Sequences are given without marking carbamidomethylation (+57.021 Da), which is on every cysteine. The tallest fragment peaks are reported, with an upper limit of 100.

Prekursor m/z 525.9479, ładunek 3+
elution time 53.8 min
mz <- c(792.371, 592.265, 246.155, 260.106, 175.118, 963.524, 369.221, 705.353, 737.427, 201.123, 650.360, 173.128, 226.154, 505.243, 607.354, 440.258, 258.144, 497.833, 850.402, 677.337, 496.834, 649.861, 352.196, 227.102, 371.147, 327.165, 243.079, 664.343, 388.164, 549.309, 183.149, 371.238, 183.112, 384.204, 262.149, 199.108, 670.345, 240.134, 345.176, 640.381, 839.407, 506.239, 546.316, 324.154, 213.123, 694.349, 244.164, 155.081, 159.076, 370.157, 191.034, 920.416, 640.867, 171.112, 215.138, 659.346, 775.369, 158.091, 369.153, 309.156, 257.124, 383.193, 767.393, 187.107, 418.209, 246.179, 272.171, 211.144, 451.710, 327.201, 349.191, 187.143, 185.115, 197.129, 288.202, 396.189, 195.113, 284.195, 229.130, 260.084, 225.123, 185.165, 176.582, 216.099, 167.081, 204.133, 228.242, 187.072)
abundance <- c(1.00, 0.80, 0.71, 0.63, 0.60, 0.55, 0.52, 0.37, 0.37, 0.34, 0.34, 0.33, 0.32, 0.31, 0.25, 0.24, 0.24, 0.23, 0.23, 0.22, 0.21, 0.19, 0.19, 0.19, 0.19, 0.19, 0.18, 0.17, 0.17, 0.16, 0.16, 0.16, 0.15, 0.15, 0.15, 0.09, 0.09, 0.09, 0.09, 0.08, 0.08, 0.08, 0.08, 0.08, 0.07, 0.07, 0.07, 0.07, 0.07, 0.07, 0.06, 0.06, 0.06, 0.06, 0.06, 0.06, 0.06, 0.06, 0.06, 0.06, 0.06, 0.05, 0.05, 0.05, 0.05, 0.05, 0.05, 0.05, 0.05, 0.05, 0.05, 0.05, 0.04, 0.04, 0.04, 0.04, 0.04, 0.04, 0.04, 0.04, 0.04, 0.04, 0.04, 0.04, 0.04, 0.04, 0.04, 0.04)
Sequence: MQQPKPEPISAPPR [0.99]
PTMs: none
Molecular formula: C69H114N20O20S
Monoisotopic mass: 1574.8239 Da
Mass error: -1.3 ppm
Backbone bonds with an ion: 10 of 13
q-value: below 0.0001
Protein match: Membrane protein, putative (SPO2176, Q5LRF4)
Residues: 12-25
Precursor neutral mass: 1574.822 Da
Order not shown by the fragments: M1-Q2, P6-E7, I9-S10
Explained peaks: b2 260.11; y1 175.12; y9 963.52; y3 369.22; y7 737.43; y12-NH3^2 650.36; y4 440.26; y12-H2O^2 649.86; y3-NH3 352.20; b2-NH3 243.08; b3 388.16; y6 640.38; b7 839.41; y10^2 546.32; int. PEP 324.15; b3-H2O 370.16; y1-NH3 158.09; y2 272.17; y3^2 185.12
Looks chimeric with: SGLSLSSGDAR (2+), giving y2 246.16; b3 258.14; b4 345.18; y6 592.27; y7 705.35

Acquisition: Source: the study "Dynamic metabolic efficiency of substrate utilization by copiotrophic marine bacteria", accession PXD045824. Species in the dataset: Alteromonas macleodii and Ruegeria pomeroyi DSS-3. Experimental condition: strain: DSS-3; material: cells; medium: acetate. Proteins were subjected to digestion with trypsin. Data were collected on Orbitrap Fusion.